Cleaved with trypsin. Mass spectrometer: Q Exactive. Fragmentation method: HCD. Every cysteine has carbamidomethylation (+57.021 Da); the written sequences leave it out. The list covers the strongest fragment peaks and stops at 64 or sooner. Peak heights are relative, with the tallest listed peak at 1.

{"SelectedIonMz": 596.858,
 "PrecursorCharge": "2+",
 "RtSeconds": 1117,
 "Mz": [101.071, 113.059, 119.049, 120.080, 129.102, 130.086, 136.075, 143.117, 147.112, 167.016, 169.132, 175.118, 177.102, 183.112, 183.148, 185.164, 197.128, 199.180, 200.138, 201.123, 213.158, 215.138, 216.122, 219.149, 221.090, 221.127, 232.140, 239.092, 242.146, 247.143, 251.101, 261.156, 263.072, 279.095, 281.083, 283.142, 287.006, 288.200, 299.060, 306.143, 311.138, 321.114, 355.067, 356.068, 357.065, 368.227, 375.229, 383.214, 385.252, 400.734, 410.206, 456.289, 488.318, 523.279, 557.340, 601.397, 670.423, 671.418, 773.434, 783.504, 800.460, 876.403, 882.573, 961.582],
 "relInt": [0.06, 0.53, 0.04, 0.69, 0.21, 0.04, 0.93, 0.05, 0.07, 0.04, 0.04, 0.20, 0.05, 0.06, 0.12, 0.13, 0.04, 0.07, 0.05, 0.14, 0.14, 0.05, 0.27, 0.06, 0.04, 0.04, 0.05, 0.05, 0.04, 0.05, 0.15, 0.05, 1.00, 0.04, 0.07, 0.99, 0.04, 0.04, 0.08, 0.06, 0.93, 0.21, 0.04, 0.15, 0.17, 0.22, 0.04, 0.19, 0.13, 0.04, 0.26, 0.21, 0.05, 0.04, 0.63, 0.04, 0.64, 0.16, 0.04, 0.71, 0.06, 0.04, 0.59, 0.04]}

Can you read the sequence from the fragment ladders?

Precursor m/z 596.858, charge 2+, neutral mass 1191.701 Da.

In the y series, reading runs from the C-terminus and begins at water plus a proton (19.018):
y1 175.118: +156.100 = R
y2 288.200: +113.082 = L/I
y3 385.252: +97.052 = P
y4 456.289: +71.037 = A
y5 557.340: +101.051 = T
y6 670.423: +113.083 = L/I
y7 783.504: +113.081 = L/I
y8 882.573: +99.069 = V
From: last y ion; to: whole peptide (MH+); difference: 310.14 = perhaps F + Y (order unknown)

We read the b series from the N-terminus, starting from a proton (1.007):
b2 311.138: +310.131 = perhaps F + Y (order unknown)
b3 410.206: +99.068 = V

These steps get as far as {310.131}VLLTAPLR, leaving the gaps open. L stands for leucine or isoleucine, which have the same mass.

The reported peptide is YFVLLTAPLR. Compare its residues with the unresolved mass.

The gap of 310.131 is YF, calculated 310.132.
Total: 1191.702 Da calculated, 1191.701 Da from the precursor.

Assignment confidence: 0.99
What each peak is: [(120.080, "immonium F"), (136.075, "immonium Y"), (175.118, "y1"), (185.164, "int VL-CO"), (197.128, "int LT-H2O"), (213.158, "int VL"), (215.138, "int LT"), (219.149, "int FV-CO"), (247.143, "int FV"), (283.142, "a2"), (288.200, "y2"), (311.138, "b2"), (368.227, "y3-NH3"), (385.252, "y3"), (410.206, "b3"), (456.289, "y4"), (557.340, "y5"), (670.423, "y6"), (783.504, "y7"), (882.573, "y8")]